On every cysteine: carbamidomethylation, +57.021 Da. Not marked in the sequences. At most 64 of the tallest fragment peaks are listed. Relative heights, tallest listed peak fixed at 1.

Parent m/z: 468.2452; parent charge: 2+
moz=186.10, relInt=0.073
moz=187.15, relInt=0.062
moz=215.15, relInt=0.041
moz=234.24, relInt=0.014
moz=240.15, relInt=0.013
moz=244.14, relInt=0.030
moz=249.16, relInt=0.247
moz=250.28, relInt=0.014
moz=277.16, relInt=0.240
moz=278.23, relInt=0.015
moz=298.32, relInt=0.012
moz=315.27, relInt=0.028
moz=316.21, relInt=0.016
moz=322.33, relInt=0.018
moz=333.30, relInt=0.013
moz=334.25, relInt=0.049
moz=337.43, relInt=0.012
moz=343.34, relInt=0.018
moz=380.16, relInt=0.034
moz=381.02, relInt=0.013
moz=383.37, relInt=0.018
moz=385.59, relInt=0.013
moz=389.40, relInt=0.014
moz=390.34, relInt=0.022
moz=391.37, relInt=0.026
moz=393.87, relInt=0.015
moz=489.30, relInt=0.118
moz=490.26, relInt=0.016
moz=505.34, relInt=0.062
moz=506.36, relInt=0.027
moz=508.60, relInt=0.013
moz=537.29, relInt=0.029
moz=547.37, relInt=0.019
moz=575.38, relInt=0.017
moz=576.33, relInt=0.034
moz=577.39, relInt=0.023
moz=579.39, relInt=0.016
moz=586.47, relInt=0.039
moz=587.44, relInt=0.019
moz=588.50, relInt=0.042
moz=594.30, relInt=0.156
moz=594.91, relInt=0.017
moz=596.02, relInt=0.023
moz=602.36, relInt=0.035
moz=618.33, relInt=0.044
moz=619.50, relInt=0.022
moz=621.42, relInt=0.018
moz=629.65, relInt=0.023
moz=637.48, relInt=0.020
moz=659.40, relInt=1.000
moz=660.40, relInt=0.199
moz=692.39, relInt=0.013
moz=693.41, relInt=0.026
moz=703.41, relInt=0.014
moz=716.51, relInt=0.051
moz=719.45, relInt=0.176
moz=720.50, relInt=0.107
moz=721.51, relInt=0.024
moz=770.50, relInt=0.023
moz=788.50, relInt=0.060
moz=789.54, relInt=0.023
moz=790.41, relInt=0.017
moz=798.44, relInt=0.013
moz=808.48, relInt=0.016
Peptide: FEGIENVK
Confidence: near certain, 99%
Modified residues: none
Formula: C42H66N10O14
Error: -0.2 ppm
Bond coverage: 5 of 7
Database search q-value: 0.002
From protein: Hypothetical metallo hydrolase (Bd2858, Q6MJC3)
Protein positions: 192-199
Precursor neutral mass: 934.476 Da
Annotated peaks:
moz=186.10, relInt=0.073, annotation=none
moz=187.15, relInt=0.062, annotation=none
moz=215.15, relInt=0.041, annotation=none
moz=234.24, relInt=0.014, annotation=none
moz=240.15, relInt=0.013, annotation=none
moz=244.14, relInt=0.030, annotation=none
moz=249.16, relInt=0.247, annotation=a_2
moz=250.28, relInt=0.014, annotation=none
moz=277.16, relInt=0.240, annotation=b_2
moz=278.23, relInt=0.015, annotation=none
moz=298.32, relInt=0.012, annotation=none
moz=315.27, relInt=0.028, annotation=none
moz=316.21, relInt=0.016, annotation=none
moz=322.33, relInt=0.018, annotation=none
moz=333.30, relInt=0.013, annotation=none
moz=334.25, relInt=0.049, annotation=b_3
moz=337.43, relInt=0.012, annotation=none
moz=343.34, relInt=0.018, annotation=none
moz=380.16, relInt=0.034, annotation=none
moz=381.02, relInt=0.013, annotation=none
moz=383.37, relInt=0.018, annotation=none
moz=385.59, relInt=0.013, annotation=none
moz=389.40, relInt=0.014, annotation=none
moz=390.34, relInt=0.022, annotation=none
moz=391.37, relInt=0.026, annotation=none
moz=393.87, relInt=0.015, annotation=none
moz=489.30, relInt=0.118, annotation=y_4
moz=490.26, relInt=0.016, annotation=y_4 13C
moz=505.34, relInt=0.062, annotation=none
moz=506.36, relInt=0.027, annotation=none
moz=508.60, relInt=0.013, annotation=none
moz=537.29, relInt=0.029, annotation=none
moz=547.37, relInt=0.019, annotation=none
moz=575.38, relInt=0.017, annotation=none
moz=576.33, relInt=0.034, annotation=b_5
moz=577.39, relInt=0.023, annotation=none
moz=579.39, relInt=0.016, annotation=none
moz=586.47, relInt=0.039, annotation=none
moz=587.44, relInt=0.019, annotation=none
moz=588.50, relInt=0.042, annotation=none
moz=594.30, relInt=0.156, annotation=none
moz=594.91, relInt=0.017, annotation=none
moz=596.02, relInt=0.023, annotation=none
moz=602.36, relInt=0.035, annotation=y_5
moz=618.33, relInt=0.044, annotation=none
moz=619.50, relInt=0.022, annotation=none
moz=621.42, relInt=0.018, annotation=none
moz=629.65, relInt=0.023, annotation=none
moz=637.48, relInt=0.020, annotation=none
moz=659.40, relInt=1.000, annotation=y_6
moz=660.40, relInt=0.199, annotation=y_6 13C
moz=692.39, relInt=0.013, annotation=none
moz=693.41, relInt=0.026, annotation=none
moz=703.41, relInt=0.014, annotation=none
moz=716.51, relInt=0.051, annotation=none
moz=719.45, relInt=0.176, annotation=none
moz=720.50, relInt=0.107, annotation=none
moz=721.51, relInt=0.024, annotation=none
moz=770.50, relInt=0.023, annotation=y_7-H2O
moz=788.50, relInt=0.060, annotation=y_7
moz=789.54, relInt=0.023, annotation=none
moz=790.41, relInt=0.017, annotation=none
moz=798.44, relInt=0.013, annotation=none
moz=808.48, relInt=0.016, annotation=none

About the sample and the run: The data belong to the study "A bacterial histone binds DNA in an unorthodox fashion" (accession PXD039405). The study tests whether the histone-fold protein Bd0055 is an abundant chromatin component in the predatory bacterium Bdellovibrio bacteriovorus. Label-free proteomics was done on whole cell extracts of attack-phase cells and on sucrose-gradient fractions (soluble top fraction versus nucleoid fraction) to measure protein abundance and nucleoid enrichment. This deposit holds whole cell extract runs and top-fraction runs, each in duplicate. Recorded for this sample: organism: Bdellovibrio bacteriovorus; material: cells; extract: sucrose gradient top fraction (soluble cytosolic proteins); method: LTQ Orbitrap Velos, CID, 120 min stepped gradient. Peptides were generated by digestion with trypsin. Fragmentation mode: CID. The fragment scans are low resolution (about ±0.5 m/z).